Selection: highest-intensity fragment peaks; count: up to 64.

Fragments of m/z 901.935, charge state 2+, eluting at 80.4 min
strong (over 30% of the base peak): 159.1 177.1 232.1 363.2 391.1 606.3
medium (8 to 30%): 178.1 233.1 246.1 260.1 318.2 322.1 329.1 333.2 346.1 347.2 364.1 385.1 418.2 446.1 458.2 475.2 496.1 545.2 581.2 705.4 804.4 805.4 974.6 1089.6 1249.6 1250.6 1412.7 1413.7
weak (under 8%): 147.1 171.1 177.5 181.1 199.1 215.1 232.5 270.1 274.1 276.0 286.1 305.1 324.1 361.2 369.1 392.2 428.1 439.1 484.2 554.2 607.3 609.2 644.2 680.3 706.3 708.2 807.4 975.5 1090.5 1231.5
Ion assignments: 147.1: y1, 159.1: imm W, 177.1: a1, 260.1: y2, 361.2: y3, 363.2: a2, 391.1: b2, 392.2: b2 isotope, 458.2: y4-NH3, 475.2: y4, 545.2: y10++, 554.2: b3, 606.3: y5, 607.3: y5 isotope, 705.4: y6, 706.3: y6 isotope, 804.4: y7, 805.4: y7 isotope, 974.6: y9, 975.5: y9 isotope, 1089.6: y10, 1090.5: y10 isotope, 1231.5: y11-H2O, 1249.6: y11, 1250.6: y11 isotope, 1412.7: y12, 1413.7: y12 isotope
Ranking:
1) [Carbamidomethyl]-FWYC[Carbamidomethyl]DGIVVMNTLK [fair]
Precursor neutral mass: 1801.855 Da

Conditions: Digest: trypsin. The fragments were produced by HCD. Fragments were measured at unit resolution, so match them within 0.5 m/z.